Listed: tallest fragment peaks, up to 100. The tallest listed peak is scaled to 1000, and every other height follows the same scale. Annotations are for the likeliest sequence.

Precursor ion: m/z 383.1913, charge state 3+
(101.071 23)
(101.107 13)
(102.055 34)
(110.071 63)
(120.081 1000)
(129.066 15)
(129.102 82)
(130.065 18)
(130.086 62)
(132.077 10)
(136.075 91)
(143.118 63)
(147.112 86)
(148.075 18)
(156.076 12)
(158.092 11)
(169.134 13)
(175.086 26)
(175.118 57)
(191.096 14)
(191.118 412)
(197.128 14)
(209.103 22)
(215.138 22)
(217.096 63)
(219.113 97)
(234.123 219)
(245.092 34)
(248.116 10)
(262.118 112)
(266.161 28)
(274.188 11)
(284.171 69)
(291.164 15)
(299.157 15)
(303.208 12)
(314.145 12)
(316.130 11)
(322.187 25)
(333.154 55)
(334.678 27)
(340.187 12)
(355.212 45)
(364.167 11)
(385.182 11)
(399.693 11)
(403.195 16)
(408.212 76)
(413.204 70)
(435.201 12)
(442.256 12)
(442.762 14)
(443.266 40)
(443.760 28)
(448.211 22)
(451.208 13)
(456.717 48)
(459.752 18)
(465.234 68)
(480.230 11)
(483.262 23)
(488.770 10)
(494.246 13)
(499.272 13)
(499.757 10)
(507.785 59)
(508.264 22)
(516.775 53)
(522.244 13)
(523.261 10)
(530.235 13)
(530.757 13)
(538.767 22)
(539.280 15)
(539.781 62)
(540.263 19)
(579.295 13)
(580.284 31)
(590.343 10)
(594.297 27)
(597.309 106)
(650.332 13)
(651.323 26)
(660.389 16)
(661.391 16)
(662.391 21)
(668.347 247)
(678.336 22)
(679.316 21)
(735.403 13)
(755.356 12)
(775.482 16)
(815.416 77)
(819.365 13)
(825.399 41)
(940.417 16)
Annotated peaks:
147.112,y1
284.171,y2
355.212,y3
483.262,y4
597.309,y5
299.157,y5++
668.347,y6
334.678,y6++
815.416,y7
408.212,y7++
465.234,y8++
538.767,y9++
219.113,b2
333.154,b3
480.230,b4
129.102,y1-H2O
130.086,y1-NH3
266.161,y2-H2O
580.284,y5-NH3
651.323,y6-NH3
399.693,y7-NH3++
456.717,y8-NH3++
316.130,b3-NH3
191.118,a2
209.103,AH internal
234.123,FN-CO internal
262.118,FN internal
314.145,ANQ internal
385.182,ANQA internal
101.071,Imm-Q
101.107,Imm-K
110.071,Imm-H
120.081,Imm-F
Shortlist:
  AFNFANQAHK	0.99
Chemical formula: C52H74N16O14 | Bonds covered: 9 of 9 | Precursor neutral mass: 1146.552 Da | Residues the ladder does not order: none

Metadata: Proteolytic enzyme: trypsin. The spectra come from Orbitrap Exploris 480, and fragmentation was by HCD.